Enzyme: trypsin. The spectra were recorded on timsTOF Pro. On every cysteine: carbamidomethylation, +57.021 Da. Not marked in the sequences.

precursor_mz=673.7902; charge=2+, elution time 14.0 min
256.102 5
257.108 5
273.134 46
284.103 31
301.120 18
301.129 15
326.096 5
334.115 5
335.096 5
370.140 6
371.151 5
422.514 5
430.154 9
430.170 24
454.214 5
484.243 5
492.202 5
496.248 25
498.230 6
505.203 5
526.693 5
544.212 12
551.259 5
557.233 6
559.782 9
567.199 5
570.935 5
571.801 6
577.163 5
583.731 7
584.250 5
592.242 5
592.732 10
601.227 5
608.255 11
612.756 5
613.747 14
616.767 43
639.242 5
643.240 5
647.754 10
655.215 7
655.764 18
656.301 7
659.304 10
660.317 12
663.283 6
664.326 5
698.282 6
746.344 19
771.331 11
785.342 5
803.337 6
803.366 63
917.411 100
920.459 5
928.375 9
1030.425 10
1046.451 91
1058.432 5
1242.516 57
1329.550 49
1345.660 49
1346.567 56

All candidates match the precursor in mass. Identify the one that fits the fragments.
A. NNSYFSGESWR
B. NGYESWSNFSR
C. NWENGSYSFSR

C, namely NWENGSYSFSR. b and y ions with a match: 1 for A, 1 for B and 10 for C.

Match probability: 99%
Identified fragments: 273.13 [a2]; 284.10 [b2-NH3]; 301.13 [b2]; 430.17 [b3]; 496.25 [y4]; 544.21 [b4]; 601.23 [b5]; 608.26 [y10-NH3^2]; 616.77 [y10^2]; 746.34 [y6]; 803.37 [y7]; 917.41 [y8]; 1046.45 [y9]; 1346.57 [precursor]